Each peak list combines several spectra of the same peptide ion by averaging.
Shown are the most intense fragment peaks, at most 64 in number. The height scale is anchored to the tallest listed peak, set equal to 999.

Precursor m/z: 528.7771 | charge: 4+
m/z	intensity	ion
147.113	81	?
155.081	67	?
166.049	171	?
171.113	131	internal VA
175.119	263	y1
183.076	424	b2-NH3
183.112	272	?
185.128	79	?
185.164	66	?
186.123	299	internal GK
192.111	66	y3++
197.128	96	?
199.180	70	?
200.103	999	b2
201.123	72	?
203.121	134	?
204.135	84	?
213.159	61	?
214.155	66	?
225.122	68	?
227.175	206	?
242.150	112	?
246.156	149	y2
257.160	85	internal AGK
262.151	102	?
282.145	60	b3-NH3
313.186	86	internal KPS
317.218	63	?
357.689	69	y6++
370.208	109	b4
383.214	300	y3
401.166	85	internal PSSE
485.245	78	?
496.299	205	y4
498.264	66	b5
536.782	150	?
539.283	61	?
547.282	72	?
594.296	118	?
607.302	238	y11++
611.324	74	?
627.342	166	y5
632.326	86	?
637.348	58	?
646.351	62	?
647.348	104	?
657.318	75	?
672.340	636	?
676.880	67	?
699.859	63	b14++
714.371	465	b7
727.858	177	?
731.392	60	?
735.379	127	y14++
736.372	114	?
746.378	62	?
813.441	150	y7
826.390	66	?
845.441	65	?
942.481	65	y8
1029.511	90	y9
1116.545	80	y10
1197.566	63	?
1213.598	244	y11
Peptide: AQVAQI(diox)AGKPSSEVSMIHAR
Confidence in the match: 0.99
Lower-ranked matches: none in contention
Chemical formula: C88H150N28O30S | Theoretical neutral mass: 2111.0793 Da | Bonds covered: 16 of 19 | From protein: Osmotically-inducible putative lipoprotein OsmE (osmE, P0ADB1) | Location: 46-65 | Organism: Escherichia coli | Order not shown by the fragments: A1-Q2, V3-A4, G8-K9

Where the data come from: Taxon: Escherichia coli. Tandem mass spectra were obtained by HCD.